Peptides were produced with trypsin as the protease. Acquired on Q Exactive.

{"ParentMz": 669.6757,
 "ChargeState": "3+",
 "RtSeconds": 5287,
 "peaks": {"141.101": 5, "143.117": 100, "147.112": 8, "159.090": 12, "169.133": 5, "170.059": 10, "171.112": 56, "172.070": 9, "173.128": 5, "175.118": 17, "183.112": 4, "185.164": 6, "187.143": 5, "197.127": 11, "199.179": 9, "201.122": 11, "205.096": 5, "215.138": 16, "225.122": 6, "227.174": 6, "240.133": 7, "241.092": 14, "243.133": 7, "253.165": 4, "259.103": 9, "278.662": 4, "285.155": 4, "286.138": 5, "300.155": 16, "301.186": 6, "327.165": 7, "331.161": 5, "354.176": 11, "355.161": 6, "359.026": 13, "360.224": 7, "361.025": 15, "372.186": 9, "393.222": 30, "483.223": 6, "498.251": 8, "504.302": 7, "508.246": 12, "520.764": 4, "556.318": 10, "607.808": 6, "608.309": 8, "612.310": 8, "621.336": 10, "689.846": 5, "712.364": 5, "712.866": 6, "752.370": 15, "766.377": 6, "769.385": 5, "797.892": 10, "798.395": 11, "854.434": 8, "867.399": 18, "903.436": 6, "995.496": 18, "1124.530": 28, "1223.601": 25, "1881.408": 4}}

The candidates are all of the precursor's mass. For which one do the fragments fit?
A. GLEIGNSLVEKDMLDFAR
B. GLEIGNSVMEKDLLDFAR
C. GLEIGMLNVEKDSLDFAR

A; GLEIGNSLVEKDMLDFAR.

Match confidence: 99%
Peak identities: a2 at 143.117 | b2 at 171.112 | y3 at 393.222 | y9 at 1124.530 | y10 at 1223.601 | y8 at 995.496 | y7 at 867.399 | y1 at 175.118 | int. LE-CO at 215.138 | b3 at 300.155 | y6 at 752.370 | int. GNS-H2O at 241.092 | y4 at 508.246 | y14 2+ iso1 at 798.395 | int. SL at 201.122 | y14 2+ at 797.892 | y5 at 621.336 | int. GNS at 259.103 | int. GN at 172.070 | int. IGNS at 372.186 | y10 2+ at 612.310 | y15 2+ at 854.434 | y8 2+ at 498.251 | int. LE at 243.133 | int. LE-H2O at 225.122 | y12 2+ iso1 at 712.866 | y12 2+ at 712.364 | y13 2+ at 769.385 | int. SL-CO at 173.128 | int. SL-H2O at 183.112 | int. IGN at 285.155